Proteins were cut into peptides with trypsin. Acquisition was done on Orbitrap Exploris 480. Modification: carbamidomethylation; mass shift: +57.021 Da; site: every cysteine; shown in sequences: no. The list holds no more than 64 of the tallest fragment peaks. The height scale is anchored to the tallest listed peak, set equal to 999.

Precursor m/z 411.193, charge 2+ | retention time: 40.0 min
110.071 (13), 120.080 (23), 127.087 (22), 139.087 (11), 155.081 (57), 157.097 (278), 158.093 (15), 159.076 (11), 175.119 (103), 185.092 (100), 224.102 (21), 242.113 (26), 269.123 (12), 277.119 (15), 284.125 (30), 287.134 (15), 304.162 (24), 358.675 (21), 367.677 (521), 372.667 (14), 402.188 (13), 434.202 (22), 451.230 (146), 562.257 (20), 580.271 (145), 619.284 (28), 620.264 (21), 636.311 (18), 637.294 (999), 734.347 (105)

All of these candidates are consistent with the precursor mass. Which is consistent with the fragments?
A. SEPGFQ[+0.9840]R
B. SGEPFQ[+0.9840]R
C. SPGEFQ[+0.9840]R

Final answer: C, SPGEFQ[+0.9840]R. How many b and y ions does each candidate match? 5 for A, 5 for B and 9 for C.

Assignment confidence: high, 99%
Ions assigned:
  120.080 imm F
  127.087 internal PG-CO
  155.081 internal PG
  157.097 a2
  158.093 y1-NH3
  175.119 y1
  185.092 b2
  224.102 b3-H2O
  242.113 b3
  277.119 internal EF
  284.125 internal PGE
  287.134 y2-NH3
  304.162 y2
  358.675 y6-H2O++
  367.677 y6++
  402.188 p-H2O++
  434.202 y3-NH3
  451.230 y3
  562.257 y4-H2O
  580.271 y4
  619.284 y5-H2O
  620.264 y5-NH3
  637.294 y5
  734.347 y6